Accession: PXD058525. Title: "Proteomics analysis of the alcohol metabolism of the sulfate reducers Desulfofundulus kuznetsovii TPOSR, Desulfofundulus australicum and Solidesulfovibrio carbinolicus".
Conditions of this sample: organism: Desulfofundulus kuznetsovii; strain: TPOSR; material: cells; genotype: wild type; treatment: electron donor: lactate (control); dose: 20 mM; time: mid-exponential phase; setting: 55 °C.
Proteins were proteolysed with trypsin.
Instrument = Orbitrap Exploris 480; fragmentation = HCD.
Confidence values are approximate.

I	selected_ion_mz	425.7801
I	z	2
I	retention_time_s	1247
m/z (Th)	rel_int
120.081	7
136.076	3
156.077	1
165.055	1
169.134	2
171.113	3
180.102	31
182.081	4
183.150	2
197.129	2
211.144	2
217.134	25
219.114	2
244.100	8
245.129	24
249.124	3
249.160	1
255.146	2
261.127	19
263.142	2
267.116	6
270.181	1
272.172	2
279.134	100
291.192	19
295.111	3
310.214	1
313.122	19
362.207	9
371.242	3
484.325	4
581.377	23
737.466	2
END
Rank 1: LGVPLVPR (high)
PTMs: none
Elemental formula: C40H71N11O9
Theoretical neutral mass: 849.5436 Da
Stretches of unproven order: P7-R8
Interpreted peaks: 171.113 -> b(2), 255.146 -> y(2)-NH3, 270.181 -> b(3), 272.172 -> y(2), 291.192 -> y(5)²⁺, 371.242 -> y(3), 484.325 -> y(4), 581.377 -> y(5), 737.466 -> y(7)